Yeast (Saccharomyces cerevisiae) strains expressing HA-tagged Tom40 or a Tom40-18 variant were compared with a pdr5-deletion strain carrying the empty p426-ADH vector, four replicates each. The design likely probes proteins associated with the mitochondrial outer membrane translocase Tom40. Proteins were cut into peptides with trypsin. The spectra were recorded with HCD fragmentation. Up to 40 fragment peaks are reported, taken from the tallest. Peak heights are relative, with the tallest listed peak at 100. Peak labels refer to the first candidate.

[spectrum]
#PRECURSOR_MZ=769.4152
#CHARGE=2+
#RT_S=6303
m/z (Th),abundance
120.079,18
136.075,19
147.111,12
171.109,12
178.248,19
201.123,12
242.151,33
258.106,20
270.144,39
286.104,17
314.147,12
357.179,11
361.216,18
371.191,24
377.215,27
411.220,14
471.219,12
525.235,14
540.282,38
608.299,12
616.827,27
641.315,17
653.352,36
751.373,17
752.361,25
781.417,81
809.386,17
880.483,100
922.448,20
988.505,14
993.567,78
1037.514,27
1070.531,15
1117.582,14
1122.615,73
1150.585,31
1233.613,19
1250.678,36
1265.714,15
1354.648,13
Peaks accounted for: 377.215 is y3+ +TTR; 540.282 is y4+ +Y; 653.352 is y5+ +L; 781.417 is y6+ +Q; 880.483 is y7+ +V; 993.567 is y8+ +L; 1122.615 is y9+ +E; 1250.678 is y10+ +Q; 616.827 is y10-H2O++; 270.144 is b3-H2O+; 641.315 is b6-NH3+; 201.123 is int. SI; 242.151 is int. IQ; 258.106 is int. QE; 371.191 is int. IQE; 136.075 is immonium Y
Suggested sequence: SSIQELVQLYTTR
P(correct): 0.99
Not ruled out: none close
Modified residues: none | Elemental formula: C67H112N18O23 | Calculated monoisotopic mass: 1536.8148 Da | Bonds covered: 8 of 12 | Residues the ladder does not order: S1-I3, T11-R13